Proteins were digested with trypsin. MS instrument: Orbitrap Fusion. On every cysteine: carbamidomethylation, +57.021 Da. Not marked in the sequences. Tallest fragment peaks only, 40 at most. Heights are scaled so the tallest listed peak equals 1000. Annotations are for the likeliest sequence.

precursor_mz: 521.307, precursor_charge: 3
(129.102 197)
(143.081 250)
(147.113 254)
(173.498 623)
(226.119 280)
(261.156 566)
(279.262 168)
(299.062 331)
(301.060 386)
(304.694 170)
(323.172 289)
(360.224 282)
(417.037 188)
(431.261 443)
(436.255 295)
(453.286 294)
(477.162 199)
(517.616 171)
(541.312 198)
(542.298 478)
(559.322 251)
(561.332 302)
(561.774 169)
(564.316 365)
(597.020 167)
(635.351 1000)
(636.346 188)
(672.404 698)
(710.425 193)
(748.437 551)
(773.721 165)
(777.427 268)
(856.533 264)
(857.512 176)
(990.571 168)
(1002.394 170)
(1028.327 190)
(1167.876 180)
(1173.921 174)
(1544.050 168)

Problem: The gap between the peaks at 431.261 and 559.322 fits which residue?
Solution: It works out to 128.061, which fits glutamine (Q) (residue mass 128.059).

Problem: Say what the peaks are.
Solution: y(1) +K at 147.113, y(2) +N at 261.156, y(3) +V at 360.224, y(4) +A at 431.261, y(5) +Q at 559.322, y(6) +L at 672.404, y(8) +AL at 856.533, y(13)(2+) at 710.425, b(2) +AA at 143.081, b(8) at 777.427, y(1)-18 at 129.102, y(5)-17 at 542.298, int PPQ at 323.172, int PPQL at 436.255, int PPQLQ at 564.316, int PPQLQA at 635.351

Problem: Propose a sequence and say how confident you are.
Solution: AAPPQLQALLQAVNK
Certainty: almost certain, 99%
Other contenders: -

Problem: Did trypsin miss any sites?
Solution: No, none.